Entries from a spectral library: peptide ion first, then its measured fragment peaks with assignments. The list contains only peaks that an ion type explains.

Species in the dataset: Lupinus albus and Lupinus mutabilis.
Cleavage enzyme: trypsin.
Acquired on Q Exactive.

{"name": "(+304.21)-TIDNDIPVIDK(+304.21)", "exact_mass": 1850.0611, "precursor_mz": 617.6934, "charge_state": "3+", "ions": [[229.12, 9, "internal ID"], [305.21, 15, "whole tag"], [406.26, 14, "b1"], [438.28, 17, "y5++"], [451.32, 79, "y1"], [519.35, 12, "b2"], [566.34, 29, "y2"], [634.37, 18, "b3"], [679.43, 41, "y3"], [778.50, 11, "y4"], [863.44, 100, "b5"], [875.55, 37, "y5"], [976.52, 29, "b6"]]}
How sure: 0.99

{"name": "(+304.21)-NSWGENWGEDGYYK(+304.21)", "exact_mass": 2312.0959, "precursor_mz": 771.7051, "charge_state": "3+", "ions": [[159.09, 100, "imm W"], [451.32, 91, "y1"], [506.29, 23, "b2"], [614.38, 88, "y2"], [664.37, 11, "a3"], [692.36, 22, "b3"], [749.39, 14, "b4"], [777.45, 21, "y3"], [834.47, 27, "y4"], [878.43, 37, "b5"], [949.49, 31, "y5"], [992.47, 66, "b6"], [1135.55, 21, "y7"], [1178.55, 14, "b7"]]}
How sure: 0.99

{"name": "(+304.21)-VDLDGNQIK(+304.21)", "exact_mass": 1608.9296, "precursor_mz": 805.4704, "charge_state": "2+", "ions": [[305.21, 41, "whole tag"], [376.29, 15, "a1"], [404.28, 99, "b1"], [451.32, 93, "y1"], [519.31, 100, "b2"], [564.40, 24, "y2"], [632.39, 23, "b3"], [747.42, 77, "b4"], [796.46, 42, "precursor-H2O++"], [863.53, 45, "y5"], [918.48, 35, "b6"], [1046.54, 54, "b7"], [1091.64, 30, "y7"], [1159.63, 41, "b8"], [1206.66, 54, "y8"]]}
How sure: 0.99